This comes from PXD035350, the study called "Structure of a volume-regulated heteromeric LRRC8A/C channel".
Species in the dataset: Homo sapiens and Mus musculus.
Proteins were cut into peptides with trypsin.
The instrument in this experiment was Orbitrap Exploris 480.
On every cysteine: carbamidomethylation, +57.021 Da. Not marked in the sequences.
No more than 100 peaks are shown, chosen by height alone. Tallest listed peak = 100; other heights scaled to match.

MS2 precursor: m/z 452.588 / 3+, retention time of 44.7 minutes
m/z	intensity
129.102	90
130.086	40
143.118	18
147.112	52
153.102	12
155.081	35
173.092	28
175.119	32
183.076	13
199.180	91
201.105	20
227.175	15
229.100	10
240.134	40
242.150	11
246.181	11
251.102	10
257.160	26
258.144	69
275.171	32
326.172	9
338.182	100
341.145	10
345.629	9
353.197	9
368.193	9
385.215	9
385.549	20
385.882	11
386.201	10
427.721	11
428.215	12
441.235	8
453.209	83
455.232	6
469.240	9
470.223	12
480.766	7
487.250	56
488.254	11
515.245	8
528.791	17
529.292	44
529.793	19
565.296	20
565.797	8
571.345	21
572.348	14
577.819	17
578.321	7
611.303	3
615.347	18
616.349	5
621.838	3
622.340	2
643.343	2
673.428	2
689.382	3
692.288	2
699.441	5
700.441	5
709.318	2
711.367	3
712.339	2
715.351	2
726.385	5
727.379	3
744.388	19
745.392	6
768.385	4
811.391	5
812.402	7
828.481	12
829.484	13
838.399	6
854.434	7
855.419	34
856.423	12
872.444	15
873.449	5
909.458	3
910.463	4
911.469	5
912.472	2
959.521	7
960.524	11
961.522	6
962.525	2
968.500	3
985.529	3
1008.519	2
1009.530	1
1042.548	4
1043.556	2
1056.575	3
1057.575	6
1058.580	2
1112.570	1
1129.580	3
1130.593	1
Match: LLSGLQEKPDQK, 99%
Theoretical neutral mass: 1354.7456 Da | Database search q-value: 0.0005 | Neutral mass: 1354.742 Da | Residues the ladder does not order: P9-D10
Fragment assignments:
y1-H2O	129.10
y1-NH3	130.09
y1	147.11
a2	199.18
b2	227.18
internal LQ	242.15
y2-H2O	257.16
y2-NH3	258.14
y2	275.17
internal PDQ	341.15
internal QEK-H2O	368.19
internal QEK	386.20
y7-H2O(2+)	427.72
y7-NH3(2+)	428.22
y4-H2O	469.24
y4-NH3	470.22
y4	487.25
y4 iso1	488.25
y10(2+)	565.30
y10(2+) iso1	565.80
y5	615.35
y5 iso1	616.35
y11(2+)	621.84
y11(2+) iso1	622.34
y6	744.39
y6 iso1	745.39
y7-H2O	854.43
y7-NH3	855.42
y7-NH3 iso1	856.42
y7	872.44
y7 iso1	873.45
y8-NH3	968.50
y8	985.53
y9	1042.55
y9 iso1	1043.56
y10	1129.58
y10 iso1	1130.59
Further peaks fit a co-eluting peptide: EAPPMEKPEVVK [z=3] - y2 246.18, y5 571.35, y6 699.44, y7 828.48, y8 959.52, y9 1056.58